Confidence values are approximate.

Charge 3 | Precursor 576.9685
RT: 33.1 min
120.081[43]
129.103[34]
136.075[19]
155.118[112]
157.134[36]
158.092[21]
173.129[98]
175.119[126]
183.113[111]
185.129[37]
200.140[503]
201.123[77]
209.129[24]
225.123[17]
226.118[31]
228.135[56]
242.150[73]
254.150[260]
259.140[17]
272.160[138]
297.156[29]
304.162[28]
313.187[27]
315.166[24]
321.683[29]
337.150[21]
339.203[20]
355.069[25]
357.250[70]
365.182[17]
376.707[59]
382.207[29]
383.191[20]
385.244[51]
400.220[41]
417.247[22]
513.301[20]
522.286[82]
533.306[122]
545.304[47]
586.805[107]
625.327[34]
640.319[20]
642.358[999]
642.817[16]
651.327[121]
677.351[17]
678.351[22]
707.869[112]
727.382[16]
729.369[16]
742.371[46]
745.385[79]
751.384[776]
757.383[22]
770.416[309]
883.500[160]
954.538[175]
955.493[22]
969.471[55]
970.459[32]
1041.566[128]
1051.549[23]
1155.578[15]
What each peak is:
mz,ion
158.092,y1-NH3
175.119,y1
200.140,a2
228.135,b2
259.140,y2-NH3
297.156,b3-H2O
315.166,b3
522.286,y10++
533.306,y5
586.805,y11++
642.817,y12-NH3++
651.327,y12++
707.869,y13++
745.385,y7
751.384,y14++
955.493,y9-NH3
1155.578,y11-NH3
Call: (cam)-GISLEEAARPDVSATR, probability 0.70
Neutral mass: 1727.884 Da

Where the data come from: The material is from Sus scrofa domesticus. Sample conditions: material: decellularized heart extracellular matrix hydrogel. The proteins were cleaved with trypsin. Instrument = Q Exactive HF; fragmentation = HCD.